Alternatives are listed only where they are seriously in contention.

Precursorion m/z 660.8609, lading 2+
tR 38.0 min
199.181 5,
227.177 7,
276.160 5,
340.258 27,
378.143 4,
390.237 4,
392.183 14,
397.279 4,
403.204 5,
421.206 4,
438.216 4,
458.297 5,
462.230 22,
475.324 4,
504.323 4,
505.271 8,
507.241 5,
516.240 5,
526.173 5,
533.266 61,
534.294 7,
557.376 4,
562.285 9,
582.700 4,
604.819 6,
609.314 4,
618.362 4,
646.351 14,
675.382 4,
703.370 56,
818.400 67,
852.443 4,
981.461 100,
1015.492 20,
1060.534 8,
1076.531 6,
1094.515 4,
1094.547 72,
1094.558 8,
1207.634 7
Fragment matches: 462.230 is y4 | 533.266 is y5 +A | 646.351 is y6 +L | 703.370 is y7 +G | 818.400 is y8 +D | 981.461 is y9 +Y | 1094.547 is y10 +I | 1207.634 is y11 +L | 227.177 is b2 +LL | 340.258 is b3 +I | 675.382 is b6 +YDG | 516.240 is y5-NH3 | 1076.531 is y10-H2O | 199.181 is a2 | 390.237 is internal LIY | 392.183 is internal IYD
Putative peptide: LLIYDGLAGETR
Confidence: 0.99
Calculated mass: 1319.7085 Da
Bonds covered: 8 of 11
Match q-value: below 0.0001
Taxon: Caulobacter vibrioides
Precursor neutral mass: 1319.707 Da

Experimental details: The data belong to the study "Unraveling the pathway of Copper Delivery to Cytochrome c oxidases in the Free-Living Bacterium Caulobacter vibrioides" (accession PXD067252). Derived from Caulobacter vibrioides NA1000. The sample: strain: NA1000; material: whole cells. The digestion used trypsin. Data were collected on timsTOF Pro.